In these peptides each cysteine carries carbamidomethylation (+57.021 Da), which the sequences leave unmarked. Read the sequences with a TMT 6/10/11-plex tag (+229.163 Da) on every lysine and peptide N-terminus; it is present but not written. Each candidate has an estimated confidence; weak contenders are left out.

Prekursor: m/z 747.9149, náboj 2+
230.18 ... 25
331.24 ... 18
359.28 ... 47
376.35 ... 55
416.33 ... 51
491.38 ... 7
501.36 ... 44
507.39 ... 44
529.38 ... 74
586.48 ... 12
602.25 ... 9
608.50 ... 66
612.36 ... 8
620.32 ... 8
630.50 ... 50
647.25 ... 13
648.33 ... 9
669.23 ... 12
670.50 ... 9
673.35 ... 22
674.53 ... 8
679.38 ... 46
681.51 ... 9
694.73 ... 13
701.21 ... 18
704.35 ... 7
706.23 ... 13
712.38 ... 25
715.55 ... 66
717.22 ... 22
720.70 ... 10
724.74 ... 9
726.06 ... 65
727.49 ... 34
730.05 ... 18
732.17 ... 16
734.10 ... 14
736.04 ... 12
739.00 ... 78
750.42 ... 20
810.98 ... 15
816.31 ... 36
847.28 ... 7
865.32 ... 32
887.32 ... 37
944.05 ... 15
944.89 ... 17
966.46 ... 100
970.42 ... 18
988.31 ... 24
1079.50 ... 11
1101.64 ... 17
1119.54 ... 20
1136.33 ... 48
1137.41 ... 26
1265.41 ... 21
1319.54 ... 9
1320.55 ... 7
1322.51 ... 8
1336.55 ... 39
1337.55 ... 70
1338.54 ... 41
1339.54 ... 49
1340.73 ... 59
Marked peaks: 376.35 (y1), 507.39 (y2), 608.50 (y3), 679.38 (y4), 750.42 (y5), 865.32 (y6), 966.46 (y7), 1079.50 (y8), 1136.33 (y9), 359.28 (b1), 416.33 (b2), 529.38 (b3), 630.50 (b4), 816.31 (b6), 887.32 (b7), 1119.54 (b9), 847.28 (y6-H2O), 612.36 (b4-H2O), 727.49 (b5-H2O), 970.42 (b8-H2O), 1101.64 (b9-H2O), 331.24 (a1), 501.36 (a3), 739.00 (precursor-H2O 2+), 1137.41 (y9 isotope)
Putative IDs:
1. EGITDAATMK (0.99)
PTMs: only the fixed ones | Error: -0.9 ppm | Bond coverage: 9 of 9 | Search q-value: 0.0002 | Protein match: RAC-gamma serine/threonine-protein kinase (AKT3, Q9Y243) | Position in protein: 295-304 | Species: Homo sapiens | Neutral mass: 1493.815 Da | Order not shown by the fragments: none

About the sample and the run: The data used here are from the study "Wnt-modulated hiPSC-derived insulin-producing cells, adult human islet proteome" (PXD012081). The sample originates from Homo sapiens. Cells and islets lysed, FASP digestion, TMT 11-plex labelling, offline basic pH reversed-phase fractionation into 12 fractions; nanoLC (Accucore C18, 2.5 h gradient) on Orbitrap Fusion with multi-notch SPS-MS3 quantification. Recorded for this sample: run type: fraction series; material: hiPSC-derived pancreatic endocrine cells and adult pancreatic islets (mixed in TMT pool); extract: basic pH reversed-phase peptide fraction. Enzyme: trypsin. Fragmentation by CID; spectra measured on Orbitrap Fusion. MS2 resolution: low (0.5 m/z tolerance).